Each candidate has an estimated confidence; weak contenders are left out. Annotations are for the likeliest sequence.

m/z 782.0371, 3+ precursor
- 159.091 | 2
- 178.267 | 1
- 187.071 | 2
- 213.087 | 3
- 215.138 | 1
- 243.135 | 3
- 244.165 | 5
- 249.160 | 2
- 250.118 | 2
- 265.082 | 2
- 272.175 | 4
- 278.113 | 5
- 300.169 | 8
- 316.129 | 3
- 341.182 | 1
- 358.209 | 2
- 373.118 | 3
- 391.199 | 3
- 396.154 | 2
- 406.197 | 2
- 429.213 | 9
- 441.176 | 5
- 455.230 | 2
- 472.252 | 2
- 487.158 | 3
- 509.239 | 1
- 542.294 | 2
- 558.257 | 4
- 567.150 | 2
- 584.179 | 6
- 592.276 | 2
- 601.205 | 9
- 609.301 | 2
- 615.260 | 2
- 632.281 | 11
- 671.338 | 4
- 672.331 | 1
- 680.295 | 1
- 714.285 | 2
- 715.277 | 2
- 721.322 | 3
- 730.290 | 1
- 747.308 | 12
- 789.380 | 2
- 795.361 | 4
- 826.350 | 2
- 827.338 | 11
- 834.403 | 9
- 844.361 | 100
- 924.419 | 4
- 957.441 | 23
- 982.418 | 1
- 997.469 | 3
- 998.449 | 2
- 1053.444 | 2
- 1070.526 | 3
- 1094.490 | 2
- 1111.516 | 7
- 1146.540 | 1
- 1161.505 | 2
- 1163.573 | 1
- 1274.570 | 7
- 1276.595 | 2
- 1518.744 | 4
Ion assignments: 244.165: y2, 358.209: y3, 472.252: y4, 632.281: y5, 747.308: y6, 844.361: y7, 957.441: y8, 1070.526: y9, 300.169: b2, 429.213: b3, 542.294: b4, 671.338: b5, 834.403: b6, 997.469: b7, 1111.516: b8, 1274.570: b9, 341.182: y3-NH3, 455.230: y4-NH3, 615.260: y5-NH3, 730.290: y6-NH3, 826.350: y7-H2O, 827.338: y7-NH3, 1094.490: b8-NH3, 272.175: a2, 213.087: int. PD, 215.138: int. EL-CO, 243.135: int. EL, 250.118: int. YN-CO, 278.113: int. YN, 316.129: int. WE, 373.118: int. PDC[+57.0215], 391.199: int. NYL, 406.197: int. LEY, 441.176: int. YYN, 487.158: int. PDC[+57.0215]N, 558.257: int. WELE, 601.205: int. PDC[+57.0215]NN, 159.091: imm(W)
Shortlist:
1) IWELEYYNYLLPDC[+57.0215]NNPK: almost certain, 99%
Modified residues: carbamidomethylation on C14
Share of listed intensity explained: 83%
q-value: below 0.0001
Neutral mass: 2343.089 Da
Order not shown by the fragments: I1-W2, P17-K18

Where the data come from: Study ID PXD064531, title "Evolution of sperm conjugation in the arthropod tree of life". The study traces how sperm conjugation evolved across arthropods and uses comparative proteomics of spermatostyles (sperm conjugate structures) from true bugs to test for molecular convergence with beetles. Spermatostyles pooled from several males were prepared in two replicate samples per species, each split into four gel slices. Recorded for this sample: organism: Cuerna striata; material: spermatostyles (pooled from several males); extract: SDS-PAGE gel slice, in-gel tryptic digest; fraction: gel slice 4. The peptides result from digestion with trypsin. The data come from Orbitrap Fusion Lumos.